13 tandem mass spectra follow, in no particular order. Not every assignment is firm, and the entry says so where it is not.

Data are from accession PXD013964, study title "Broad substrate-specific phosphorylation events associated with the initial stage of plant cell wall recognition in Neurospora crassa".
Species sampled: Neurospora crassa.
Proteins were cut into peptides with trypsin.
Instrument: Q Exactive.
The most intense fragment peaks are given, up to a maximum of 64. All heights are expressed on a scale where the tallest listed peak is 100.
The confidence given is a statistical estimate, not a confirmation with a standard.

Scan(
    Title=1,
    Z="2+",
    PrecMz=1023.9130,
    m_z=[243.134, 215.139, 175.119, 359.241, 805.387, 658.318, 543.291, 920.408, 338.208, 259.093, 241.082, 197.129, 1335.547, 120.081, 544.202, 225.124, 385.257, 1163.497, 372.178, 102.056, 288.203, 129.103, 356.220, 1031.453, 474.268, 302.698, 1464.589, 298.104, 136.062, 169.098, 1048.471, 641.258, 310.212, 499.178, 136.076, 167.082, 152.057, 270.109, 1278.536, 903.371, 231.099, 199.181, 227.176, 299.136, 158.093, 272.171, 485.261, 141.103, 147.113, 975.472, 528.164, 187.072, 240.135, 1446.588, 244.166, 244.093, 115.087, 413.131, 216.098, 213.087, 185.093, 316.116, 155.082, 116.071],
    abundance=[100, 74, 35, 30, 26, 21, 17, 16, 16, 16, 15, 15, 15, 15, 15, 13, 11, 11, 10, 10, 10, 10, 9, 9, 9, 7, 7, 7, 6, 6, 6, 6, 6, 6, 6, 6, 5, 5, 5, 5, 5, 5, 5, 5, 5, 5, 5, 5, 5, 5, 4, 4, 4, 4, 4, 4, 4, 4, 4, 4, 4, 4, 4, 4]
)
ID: ELLEEGDDQDFDS(+79.97)DALR
Chance of being right: 99%
Could also be: -
Matched intensity: 74%
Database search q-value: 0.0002
Taxon: Neurospora crassa
Stretches of unproven order: E1-L2, E5-S13
Fragment annotation: {"b2": 243.134, "a2": 215.139, "y1": 175.119, "y3": 359.241, "y7-98": 805.387, "y6-98": 658.318, "y5-98": 543.291, "y8-98": 920.408, "b3-18": 338.208, "int. EE": 259.093, "int. EE-18": 241.082, "y12-98": 1335.547, "immonium F": 120.081, "b2-18": 225.124, "y10-98": 1163.497, "int. LEE": 372.178, "a1": 102.056, "y2": 288.203, "b3": 356.220, "y4": 474.268, "y13-98": 1464.589, "int. EEG-18": 298.104, "y9-98": 1048.471, "y11-98": 1278.536, "int. EE-28": 231.099, "int. LL-28": 199.181, "int. LL": 227.176, "y1-17": 158.093, "b4": 485.261, "int. EG": 187.072, "int. DQ": 244.093, "int. DQ-28": 216.098, "int. EEG": 316.116}

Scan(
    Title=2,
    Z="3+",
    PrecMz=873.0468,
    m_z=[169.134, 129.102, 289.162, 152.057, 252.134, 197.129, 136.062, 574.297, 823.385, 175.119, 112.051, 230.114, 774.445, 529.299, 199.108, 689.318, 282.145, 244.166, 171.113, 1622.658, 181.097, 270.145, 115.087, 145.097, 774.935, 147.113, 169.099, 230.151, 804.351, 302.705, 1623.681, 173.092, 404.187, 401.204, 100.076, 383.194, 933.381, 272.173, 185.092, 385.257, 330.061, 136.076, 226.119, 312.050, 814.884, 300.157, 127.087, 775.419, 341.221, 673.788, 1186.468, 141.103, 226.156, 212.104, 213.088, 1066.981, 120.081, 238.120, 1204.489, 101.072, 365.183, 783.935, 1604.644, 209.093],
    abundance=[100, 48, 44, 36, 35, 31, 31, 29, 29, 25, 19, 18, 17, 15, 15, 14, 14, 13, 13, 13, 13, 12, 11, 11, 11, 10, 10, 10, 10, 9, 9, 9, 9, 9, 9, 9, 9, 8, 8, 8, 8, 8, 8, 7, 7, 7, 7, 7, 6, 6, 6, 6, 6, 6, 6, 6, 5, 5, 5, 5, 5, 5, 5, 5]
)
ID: ATPVPTTTKPASYS(+79.97)SDEDDGIDNR
Chance of being right: 35%
Could also be: ATPVPTTTKPASYSS(+79.97)DEDDGIDNR, 35%; ATPVPTTTKPAS(+79.97)YSSDEDDGIDNR, 10%; other, 20%
Taxon: Neurospora crassa
Fragment annotation (first sequence): {"y2": 289.162, "b3-18": 252.134, "y5": 574.297, "y1": 175.119, "int. PTTTK": 529.299, "y6": 689.318, "int. PTT-18": 282.145, "y15-98": 1622.658, "b3": 270.145, "a2": 145.097, "y7": 804.351, "b2": 173.092, "y3": 404.187, "int. PTTT": 401.204, "y8": 933.381, "immonium Y": 136.076, "int. PTT": 300.157, "y11-98": 1204.489}

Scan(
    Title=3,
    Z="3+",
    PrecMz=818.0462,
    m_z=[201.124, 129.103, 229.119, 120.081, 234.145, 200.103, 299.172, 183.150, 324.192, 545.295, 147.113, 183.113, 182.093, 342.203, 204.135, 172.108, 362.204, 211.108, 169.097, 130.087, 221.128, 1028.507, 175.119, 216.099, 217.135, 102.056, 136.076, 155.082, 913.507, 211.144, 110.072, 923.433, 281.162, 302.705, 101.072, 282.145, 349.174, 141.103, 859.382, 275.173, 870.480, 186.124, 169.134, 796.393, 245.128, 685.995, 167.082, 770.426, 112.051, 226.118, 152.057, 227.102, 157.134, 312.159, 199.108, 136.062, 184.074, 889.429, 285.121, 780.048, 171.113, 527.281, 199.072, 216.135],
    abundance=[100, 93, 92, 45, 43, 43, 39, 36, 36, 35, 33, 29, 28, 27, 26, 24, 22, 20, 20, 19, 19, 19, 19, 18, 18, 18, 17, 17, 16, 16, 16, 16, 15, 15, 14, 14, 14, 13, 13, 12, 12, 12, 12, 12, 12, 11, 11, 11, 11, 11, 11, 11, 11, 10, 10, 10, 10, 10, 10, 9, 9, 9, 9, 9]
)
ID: QAVPIKEEDT(+79.97)DEDRVDAVSAGK
Chance of being right: 85%
Could also be: QAVPIKEEDTDEDRVDAVS(+79.97)AGK, 5%
Matched intensity: 33%
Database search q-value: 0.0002
Taxon: Neurospora crassa
Stretches of unproven order: Q1-A2, P4-V18
Fragment annotation (first sequence): {"y1-18": 129.103, "b2": 200.103, "b3": 299.172, "y1": 147.113, "b2-18": 182.093, "y2": 204.135, "a2": 172.108, "y4": 362.204, "y1-17": 130.087, "int. SAG": 216.099, "immonium E": 102.056, "y17-98^2+": 923.433, "b3-18": 281.162, "a1": 101.072, "b3-17": 282.145, "y16-98^2+": 859.382, "y3": 275.173, "y2-18": 186.124}

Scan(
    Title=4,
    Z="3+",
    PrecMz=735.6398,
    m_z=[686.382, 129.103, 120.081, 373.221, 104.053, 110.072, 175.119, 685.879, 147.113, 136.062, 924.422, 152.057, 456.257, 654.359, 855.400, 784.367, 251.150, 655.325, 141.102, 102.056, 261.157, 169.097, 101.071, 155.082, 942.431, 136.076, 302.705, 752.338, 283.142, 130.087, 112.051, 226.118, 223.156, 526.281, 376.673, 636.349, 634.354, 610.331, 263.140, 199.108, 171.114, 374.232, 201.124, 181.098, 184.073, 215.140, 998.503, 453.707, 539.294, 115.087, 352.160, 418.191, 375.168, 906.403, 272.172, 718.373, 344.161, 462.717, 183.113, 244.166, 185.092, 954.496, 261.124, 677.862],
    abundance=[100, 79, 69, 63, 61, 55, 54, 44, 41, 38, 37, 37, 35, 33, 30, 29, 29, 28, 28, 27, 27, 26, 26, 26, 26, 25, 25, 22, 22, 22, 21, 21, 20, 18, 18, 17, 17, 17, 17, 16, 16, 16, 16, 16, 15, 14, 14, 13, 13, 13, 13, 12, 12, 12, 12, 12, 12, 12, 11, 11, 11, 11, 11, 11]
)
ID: HLGFAEEASMGAAT(+79.97)PTT(+79.97)PTR
Chance of being right: 95%
Could also be: -
Matched intensity: 46%
Taxon: Neurospora crassa
Stretches of unproven order: H1-L2, G3-A5, M10-T14, P15-T17, P18-T19
Fragment annotation: {"immonium F": 120.081, "y3": 373.221, "immonium M": 104.053, "immonium H": 110.072, "y1": 175.119, "b9-18": 924.422, "y4-98": 456.257, "y6-98": 654.359, "b8": 855.400, "b7": 784.367, "b2": 251.150, "b6": 655.325, "immonium E": 102.056, "b9": 942.431, "y6": 752.338, "a2": 223.156, "b5": 526.281, "y6^2+": 376.673, "int. PT": 199.108, "int. LG": 171.114, "int. PT-18": 181.098, "y8-98^2+": 453.707, "y7-98^2+": 418.191, "y8-98": 906.403, "b9-18^2+": 462.717}

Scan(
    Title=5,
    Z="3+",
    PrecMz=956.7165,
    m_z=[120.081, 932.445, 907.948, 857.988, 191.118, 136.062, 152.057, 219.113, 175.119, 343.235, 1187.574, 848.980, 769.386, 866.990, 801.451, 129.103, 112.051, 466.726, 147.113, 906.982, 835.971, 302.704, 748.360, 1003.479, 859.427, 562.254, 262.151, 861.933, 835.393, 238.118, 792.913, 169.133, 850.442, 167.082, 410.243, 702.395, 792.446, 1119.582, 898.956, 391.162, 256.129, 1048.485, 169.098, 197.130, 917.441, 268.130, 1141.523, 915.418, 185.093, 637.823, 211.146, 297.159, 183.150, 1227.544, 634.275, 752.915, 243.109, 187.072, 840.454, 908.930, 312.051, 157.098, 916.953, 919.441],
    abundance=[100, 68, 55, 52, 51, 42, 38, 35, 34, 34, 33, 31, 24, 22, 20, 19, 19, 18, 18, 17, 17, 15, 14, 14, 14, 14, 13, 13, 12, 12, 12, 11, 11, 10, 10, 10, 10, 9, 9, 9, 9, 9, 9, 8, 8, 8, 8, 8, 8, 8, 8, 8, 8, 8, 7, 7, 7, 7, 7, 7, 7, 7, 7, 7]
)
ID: FAGDGEEEDGARS(+79.97)VT(+79.97)PSAPSSVTNGDR
Chance of being right: 80%
Could also be: FAGDGEEEDGARSVT(+79.97)PS(+79.97)APSSVTNGDR, 10%; other, 10%
Taxon: Neurospora crassa
Fragment annotation (first sequence): {"immonium F": 120.081, "y9": 932.445, "a2": 191.118, "b2": 219.113, "y1": 175.119, "y12": 1187.574, "y9^2+": 466.726, "y7": 748.360, "y10": 1003.479, "y5": 562.254, "y8": 835.393, "int. PSA-18": 238.118, "b4": 391.162, "int. PSA": 256.129, "y9-17": 915.418}

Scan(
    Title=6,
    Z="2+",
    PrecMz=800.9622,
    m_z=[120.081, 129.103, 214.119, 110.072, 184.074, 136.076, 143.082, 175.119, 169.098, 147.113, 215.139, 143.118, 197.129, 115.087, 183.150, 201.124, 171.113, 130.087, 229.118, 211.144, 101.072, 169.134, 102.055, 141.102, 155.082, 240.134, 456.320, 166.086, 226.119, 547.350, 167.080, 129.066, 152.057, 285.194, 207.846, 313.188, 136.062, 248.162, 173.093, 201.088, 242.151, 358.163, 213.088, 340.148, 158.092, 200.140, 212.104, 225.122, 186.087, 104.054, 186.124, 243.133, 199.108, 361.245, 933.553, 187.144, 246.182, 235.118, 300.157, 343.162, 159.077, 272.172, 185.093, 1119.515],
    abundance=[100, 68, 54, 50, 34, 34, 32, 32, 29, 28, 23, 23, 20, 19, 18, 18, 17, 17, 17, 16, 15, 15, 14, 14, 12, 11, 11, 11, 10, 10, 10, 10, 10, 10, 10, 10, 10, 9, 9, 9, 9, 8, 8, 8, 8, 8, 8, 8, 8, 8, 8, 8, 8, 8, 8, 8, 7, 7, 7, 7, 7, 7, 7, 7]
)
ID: AAAVELDGLTISVLTK
Chance of being right: 90%
Could also be: -
Matched intensity: 27%
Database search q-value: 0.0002
Taxon: Neurospora crassa
Stretches of unproven order: E5-I11, S12-V13
Fragment annotation: {"y1-18": 129.103, "b3": 214.119, "b2": 143.082, "y1": 147.113, "a2": 115.087, "y1-17": 130.087, "immonium E": 102.055, "y5": 547.350, "a4": 285.194, "b4": 313.188, "y2": 248.162, "a3": 186.124, "y3": 361.245}

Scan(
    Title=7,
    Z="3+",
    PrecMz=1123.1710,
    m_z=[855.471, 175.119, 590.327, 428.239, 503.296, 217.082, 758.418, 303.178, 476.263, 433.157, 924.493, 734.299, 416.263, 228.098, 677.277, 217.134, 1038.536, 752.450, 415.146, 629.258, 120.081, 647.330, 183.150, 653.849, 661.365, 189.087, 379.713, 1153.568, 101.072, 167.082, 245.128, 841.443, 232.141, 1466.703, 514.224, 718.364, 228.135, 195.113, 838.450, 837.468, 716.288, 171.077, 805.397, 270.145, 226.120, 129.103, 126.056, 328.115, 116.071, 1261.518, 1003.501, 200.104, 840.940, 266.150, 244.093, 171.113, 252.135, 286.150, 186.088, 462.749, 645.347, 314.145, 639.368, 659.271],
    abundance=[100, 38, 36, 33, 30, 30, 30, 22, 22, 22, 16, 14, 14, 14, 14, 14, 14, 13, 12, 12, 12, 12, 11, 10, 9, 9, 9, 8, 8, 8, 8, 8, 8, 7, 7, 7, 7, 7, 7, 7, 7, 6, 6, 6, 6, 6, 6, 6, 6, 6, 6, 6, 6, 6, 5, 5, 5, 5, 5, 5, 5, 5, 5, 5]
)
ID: TDTDPFGPDDSLTGSAILGGAQDNS(+79.97)PPASSLQR
Chance of being right: 99%
Could also be: -
Matched intensity: 76%
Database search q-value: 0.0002
Taxon: Neurospora crassa
Stretches of unproven order: T1-D2, T3-D4, P5-F6, P8-L12, T13-S25
Fragment annotation: {"y8": 855.471, "y1": 175.119, "y5": 590.327, "y8^2+": 428.239, "y4": 503.296, "b2": 217.082, "y7": 758.418, "y2": 303.178, "b4": 433.157, "y9-98": 924.493, "b7": 734.299, "y3": 416.263, "b6": 677.277, "int. PF-28": 217.134, "y10-98": 1038.536, "b4-18": 415.146, "int. PFGPDD": 629.258, "immonium F": 120.081, "y6": 661.365, "a2": 189.087, "y7^2+": 379.713, "y11-98": 1153.568, "immonium Q": 101.072, "int. PF": 245.128, "y15-98": 1466.703, "int. LGG": 228.135, "int. PP": 195.113, "y8-17": 838.450, "b7-18": 716.288, "int. PDD": 328.115, "b12": 1261.518, "int. AQ": 200.104, "int. PPA": 266.150, "int. QD": 244.093, "int. LG": 171.113, "y2-17": 286.150, "int. GGA": 186.088, "y9-98^2+": 462.749, "int. GGAQ": 314.145, "b6-18": 659.271}

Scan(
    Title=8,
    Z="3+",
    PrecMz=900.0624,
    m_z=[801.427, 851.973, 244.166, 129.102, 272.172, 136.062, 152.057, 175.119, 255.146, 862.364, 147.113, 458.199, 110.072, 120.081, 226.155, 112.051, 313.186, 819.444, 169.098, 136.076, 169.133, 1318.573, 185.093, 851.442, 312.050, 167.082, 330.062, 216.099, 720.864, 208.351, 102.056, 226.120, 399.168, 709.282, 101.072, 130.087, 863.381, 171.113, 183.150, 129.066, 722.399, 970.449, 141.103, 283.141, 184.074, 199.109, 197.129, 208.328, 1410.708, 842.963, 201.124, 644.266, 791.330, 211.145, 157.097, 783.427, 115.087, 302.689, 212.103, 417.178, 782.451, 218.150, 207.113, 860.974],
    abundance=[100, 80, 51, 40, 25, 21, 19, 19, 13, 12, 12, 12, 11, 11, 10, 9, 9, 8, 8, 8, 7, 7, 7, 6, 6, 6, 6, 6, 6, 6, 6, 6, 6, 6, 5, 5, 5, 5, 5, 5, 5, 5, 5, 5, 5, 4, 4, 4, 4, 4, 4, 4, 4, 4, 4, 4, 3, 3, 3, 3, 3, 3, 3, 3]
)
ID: RGEDGEFAPSSANPSKPTSEAGS(+79.97)DPK
Chance of being right: 25%
Could also be: RGEDGEFAPSSANPSKPTS(+79.97)EAGSDPK, 25%; RGEDGEFAPSSANPSKPT(+79.97)SEAGSDPK, 20%; RGEDGEFAPSSANPS(+79.97)KPTSEAGSDPK, 15%
Taxon: Neurospora crassa
Fragment annotation (first sequence): {"y2": 244.166, "y1-18": 129.102, "b8": 862.364, "y1": 147.113, "b4": 458.199, "immonium F": 120.081, "y2-18": 226.155, "b13": 1318.573, "immonium E": 102.056, "y1-17": 130.087, "y10-98": 970.449, "b6": 644.266, "b7": 791.330}

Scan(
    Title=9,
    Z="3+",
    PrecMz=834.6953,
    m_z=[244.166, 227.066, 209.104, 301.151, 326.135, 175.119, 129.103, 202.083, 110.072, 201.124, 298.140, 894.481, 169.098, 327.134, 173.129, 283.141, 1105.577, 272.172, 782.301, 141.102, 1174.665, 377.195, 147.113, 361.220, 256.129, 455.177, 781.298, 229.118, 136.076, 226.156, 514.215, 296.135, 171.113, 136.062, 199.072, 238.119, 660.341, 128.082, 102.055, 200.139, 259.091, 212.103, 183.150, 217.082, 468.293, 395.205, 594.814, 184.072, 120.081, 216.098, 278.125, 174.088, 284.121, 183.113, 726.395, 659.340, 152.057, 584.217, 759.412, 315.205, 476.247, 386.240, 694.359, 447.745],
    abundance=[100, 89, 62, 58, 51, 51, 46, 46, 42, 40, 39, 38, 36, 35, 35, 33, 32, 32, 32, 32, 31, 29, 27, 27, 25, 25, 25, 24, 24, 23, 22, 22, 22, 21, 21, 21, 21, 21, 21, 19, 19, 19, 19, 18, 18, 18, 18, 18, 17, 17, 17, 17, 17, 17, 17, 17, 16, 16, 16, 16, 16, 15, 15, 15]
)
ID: NSVLSNYSS(+79.97)PST(+79.97)PNPAHLDVSR
Chance of being right: 35%
Could also be: NSVLSNYSSPS(+79.97)T(+79.97)PNPAHLDVSR, 15%; NSVLSNYS(+79.97)SPST(+79.97)PNPAHLDVSR, 10%; NSVLS(+79.97)NYSSPST(+79.97)PNPAHLDVSR, 10%; other, 30%
Fragment annotation (first sequence): {"b3": 301.151, "y1": 175.119, "b2": 202.083, "immonium H": 110.072, "y8": 894.481, "b3-18": 283.141, "y10": 1105.577, "y3": 361.220, "immonium Y": 136.076, "y11-98^2+": 594.814, "b2-18": 184.072, "a2": 174.088, "b3-17": 284.121, "y6": 726.395, "y4": 476.247, "y8^2+": 447.745}

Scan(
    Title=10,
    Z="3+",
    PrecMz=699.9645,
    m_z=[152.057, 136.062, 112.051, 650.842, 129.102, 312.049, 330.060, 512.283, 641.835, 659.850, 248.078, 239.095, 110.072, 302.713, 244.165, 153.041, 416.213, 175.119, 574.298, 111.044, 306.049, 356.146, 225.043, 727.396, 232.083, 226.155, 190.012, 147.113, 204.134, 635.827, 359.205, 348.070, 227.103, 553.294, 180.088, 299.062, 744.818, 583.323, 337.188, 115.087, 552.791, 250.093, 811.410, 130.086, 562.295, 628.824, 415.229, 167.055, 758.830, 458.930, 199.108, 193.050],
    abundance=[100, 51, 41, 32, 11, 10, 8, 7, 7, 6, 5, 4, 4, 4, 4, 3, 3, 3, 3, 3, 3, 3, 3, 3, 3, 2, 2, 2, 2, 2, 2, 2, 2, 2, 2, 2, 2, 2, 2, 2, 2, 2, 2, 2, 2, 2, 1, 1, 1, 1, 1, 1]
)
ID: KPEEPQEES(+79.97)DHEAPPNGK
Chance of being right: 90%
Could also be: -
Matched intensity: 11%
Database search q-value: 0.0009
Taxon: Neurospora crassa
Stretches of unproven order: K1-P2, E3-E12, P15-N16
Fragment annotation: {"y1-18": 129.102, "y5": 512.283, "immonium H": 110.072, "y8-18^2+": 416.213, "b2": 226.155, "y1": 147.113, "y2": 204.134, "b13-98^2+": 744.818, "y6": 583.323, "b3-18": 337.188, "y1-17": 130.086, "y4": 415.229, "y14-98^2+": 758.830}

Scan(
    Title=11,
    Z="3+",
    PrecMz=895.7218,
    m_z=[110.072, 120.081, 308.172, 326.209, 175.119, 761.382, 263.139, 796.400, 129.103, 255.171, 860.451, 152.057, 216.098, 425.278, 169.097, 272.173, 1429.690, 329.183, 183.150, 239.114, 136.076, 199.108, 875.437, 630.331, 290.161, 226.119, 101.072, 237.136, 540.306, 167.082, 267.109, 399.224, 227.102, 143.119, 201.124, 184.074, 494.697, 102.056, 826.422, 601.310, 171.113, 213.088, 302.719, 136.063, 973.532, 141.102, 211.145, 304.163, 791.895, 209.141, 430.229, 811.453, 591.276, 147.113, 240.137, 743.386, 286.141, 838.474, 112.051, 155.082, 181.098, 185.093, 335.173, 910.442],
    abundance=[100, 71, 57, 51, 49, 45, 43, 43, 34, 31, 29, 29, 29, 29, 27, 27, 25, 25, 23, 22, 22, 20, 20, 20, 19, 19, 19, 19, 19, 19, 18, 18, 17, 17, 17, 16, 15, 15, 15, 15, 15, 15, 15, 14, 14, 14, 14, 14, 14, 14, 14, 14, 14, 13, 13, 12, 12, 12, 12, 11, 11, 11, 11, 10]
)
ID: AVHVDS(+79.97)NGSGHDPDDELVGLSAEER
Chance of being right: 55%
Could also be: AVHVDSNGS(+79.97)GHDPDDELVGLSAEER, 35%
Taxon: Neurospora crassa
Fragment annotation (first sequence): {"immonium H": 110.072, "b3": 308.172, "y1": 175.119, "y7": 761.382, "y8": 860.451, "y13": 1429.690, "int. GLSA": 329.183, "b3-18": 290.161, "int. ELVG": 399.224, "a2": 143.119, "immonium E": 102.056, "b2": 171.113, "y9": 973.532, "y2": 304.163, "y5": 591.276}

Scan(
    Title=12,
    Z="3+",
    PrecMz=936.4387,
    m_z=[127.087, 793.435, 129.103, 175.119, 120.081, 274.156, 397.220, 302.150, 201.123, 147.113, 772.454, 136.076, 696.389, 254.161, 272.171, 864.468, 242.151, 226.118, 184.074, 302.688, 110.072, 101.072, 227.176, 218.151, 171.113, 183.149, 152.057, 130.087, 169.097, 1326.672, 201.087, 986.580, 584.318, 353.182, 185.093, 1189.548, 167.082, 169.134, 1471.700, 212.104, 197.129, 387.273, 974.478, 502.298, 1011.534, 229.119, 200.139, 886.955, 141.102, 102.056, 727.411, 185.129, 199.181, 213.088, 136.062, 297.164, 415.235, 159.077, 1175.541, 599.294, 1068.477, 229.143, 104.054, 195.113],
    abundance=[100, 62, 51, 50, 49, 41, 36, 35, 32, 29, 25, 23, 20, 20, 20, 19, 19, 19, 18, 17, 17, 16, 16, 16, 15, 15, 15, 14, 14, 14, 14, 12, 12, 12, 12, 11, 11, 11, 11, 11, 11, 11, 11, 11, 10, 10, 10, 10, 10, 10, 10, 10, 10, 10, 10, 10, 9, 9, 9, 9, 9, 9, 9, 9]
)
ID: RPSIATTS(+79.97)SSQNLDNGSFAPPSSIHR
Chance of being right: 40%
Could also be: RPSIATTSSS(+79.97)QNLDNGSFAPPSSIHR, 15%; RPSIATTSS(+79.97)SQNLDNGSFAPPSSIHR, 15%; RPS(+79.97)IATTSSSQNLDNGSFAPPSSIHR, 5%; other, 25%
Fragment annotation (first sequence): {"y7": 793.435, "y1": 175.119, "immonium F": 120.081, "y7^2+": 397.220, "y6": 696.389, "b2": 254.161, "y8": 864.468, "immonium H": 110.072, "immonium Q": 101.072, "int. APPS": 353.182, "y9": 1011.534, "b7": 727.411, "b10": 1068.477}

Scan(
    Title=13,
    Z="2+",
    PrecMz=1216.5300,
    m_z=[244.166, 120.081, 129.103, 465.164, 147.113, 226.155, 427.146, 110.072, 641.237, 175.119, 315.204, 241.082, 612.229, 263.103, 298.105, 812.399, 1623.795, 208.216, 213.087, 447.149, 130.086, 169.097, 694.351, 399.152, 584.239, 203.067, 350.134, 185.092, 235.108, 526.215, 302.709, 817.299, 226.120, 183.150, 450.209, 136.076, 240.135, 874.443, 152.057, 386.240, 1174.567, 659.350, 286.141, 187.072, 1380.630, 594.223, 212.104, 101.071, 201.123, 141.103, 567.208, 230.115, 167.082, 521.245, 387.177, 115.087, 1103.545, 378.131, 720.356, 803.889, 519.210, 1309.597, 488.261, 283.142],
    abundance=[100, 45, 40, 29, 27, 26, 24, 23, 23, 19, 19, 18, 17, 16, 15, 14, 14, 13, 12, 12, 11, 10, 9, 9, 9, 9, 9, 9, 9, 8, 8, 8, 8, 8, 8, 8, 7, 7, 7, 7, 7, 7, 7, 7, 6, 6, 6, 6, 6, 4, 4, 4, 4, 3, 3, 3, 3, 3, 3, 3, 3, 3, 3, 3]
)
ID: SDFDFVPSHQATQSQGS(+79.97)FAAPK
Chance of being right: 75%
Could also be: SDFDFVPSHQATQS(+79.97)QGSFAAPK, 20%
Taxon: Neurospora crassa
Fragment annotation (first sequence): {"y2": 244.166, "immonium F": 120.081, "y1-18": 129.103, "b4": 465.164, "y1": 147.113, "y2-18": 226.155, "immonium H": 110.072, "y3": 315.204, "b5": 612.229, "int. DF": 263.103, "y16-98^2+": 812.399, "y16-98": 1623.795, "b4-18": 447.149, "y1-17": 130.086, "int. AP": 169.097, "a5": 584.239, "b2": 203.067, "b3": 350.134, "int. PS": 185.092, "int. DF-28": 235.108, "int. PSHQ": 450.209, "int. AAP": 240.135, "y9-98": 874.443, "y4": 386.240, "y7-98": 659.350, "b5-18": 594.223, "int. TQ-18": 212.104, "immonium Q": 101.071, "int. AP-28": 141.103, "int. TQ": 230.115, "int. PS-18": 167.082, "int. PSHQA": 521.245, "y11-98": 1103.545, "int. DFD": 378.131, "y14-98^2+": 720.356}